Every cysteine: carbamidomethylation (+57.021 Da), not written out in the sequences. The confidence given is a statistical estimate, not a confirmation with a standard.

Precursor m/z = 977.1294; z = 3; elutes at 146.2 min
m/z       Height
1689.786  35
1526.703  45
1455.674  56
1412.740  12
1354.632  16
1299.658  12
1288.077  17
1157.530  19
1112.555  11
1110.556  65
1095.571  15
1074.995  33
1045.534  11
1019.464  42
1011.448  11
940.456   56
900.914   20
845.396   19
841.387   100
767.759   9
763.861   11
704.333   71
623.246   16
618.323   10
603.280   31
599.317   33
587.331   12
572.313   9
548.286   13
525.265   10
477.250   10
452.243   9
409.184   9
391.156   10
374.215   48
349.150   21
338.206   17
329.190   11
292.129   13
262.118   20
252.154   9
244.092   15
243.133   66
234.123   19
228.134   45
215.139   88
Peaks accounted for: 374.215 y3, 603.280 y5, 704.333 y6, 841.387 y7, 940.456 y8, 1110.556 y10, 1354.632 y12, 1455.674 y13, 1526.703 y14, 763.861 y14²⁺, 1689.786 y15, 845.396 y15²⁺, 1019.464 y18²⁺, 243.133 b2, 1112.555 b9, 900.914 y16-NH3²⁺, 1074.995 y19-NH3²⁺, 338.206 b3-H2O, 452.243 b4-H2O, 599.317 b5-H2O, 215.139 a2, 228.134 internal LN, 234.123 internal NF-CO, 244.092 internal DQ, 262.118 internal NF, 292.129 internal YQ, 349.150 internal QGY, 409.184 internal NFF
Call: EILNFFQGYQYATEDGLVHTNDQAR (almost certain)
Modified residues: none; Molecular formula: C130H189N35O43; Precursor mass error: -0.5 ppm; Backbone bonds with an ion: 13 of 24; Taxon: Mus musculus; Neutral mass: 2928.366 Da; Order taken from the database: E1-I2, L3-Q7, G8-Y9, E14-D15, G16-L17, N21-D22, Q23-R25

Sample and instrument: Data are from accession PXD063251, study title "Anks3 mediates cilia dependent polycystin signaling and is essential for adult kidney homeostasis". Source organism: Mus musculus. Anti-Anks3 immunoprecipitation with Protein G magnetic beads; SDS-PAGE, 75 kDa band excised, in-gel reduction, alkylation and trypsin digestion; nanoACQUITY C18 nanoLC, Orbitrap HCD MS/MS, label-free quantitation, triplicate injections. Recorded for this sample: strain: Pkd1 flox/flox; Pax8rtTA; TetOCre; material: primary kidney cell culture; extract: anti-Anks3 immunoprecipitate, 75 kDa gel band. The protease used was trypsin. The instrument used was Q Exactive Plus.